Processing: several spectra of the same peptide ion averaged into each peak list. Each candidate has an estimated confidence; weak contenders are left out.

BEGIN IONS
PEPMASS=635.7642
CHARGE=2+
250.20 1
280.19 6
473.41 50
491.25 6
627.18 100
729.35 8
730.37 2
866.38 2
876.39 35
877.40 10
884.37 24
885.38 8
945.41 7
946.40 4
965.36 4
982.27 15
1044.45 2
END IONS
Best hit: NIS(+79.97)FTHSDNR (confidence 98%)
Modified residues: phosphorylation on S3
Elemental formula: C49H76N17O21P
Share of listed intensity explained: 96%
Ions assigned: precursor-H2O++ at 627.18, y(8)-H3PO4++ at 473.41, y(7) at 876.39, b(8)-H3PO4 at 884.37, b(8) at 982.27, y(7) isotope at 877.40, y(6) at 729.35, b(8)-H3PO4 isotope at 885.38, y(8)-H3PO4 at 945.41, y(4) at 491.25, y(8)-H3PO4 isotope at 946.40, b(8)-NH3 at 965.36, y(6) isotope at 730.37

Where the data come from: Sample organism: Plasmodium falciparum. The fragments were produced by CID. MS2 resolution: low (0.5 m/z tolerance).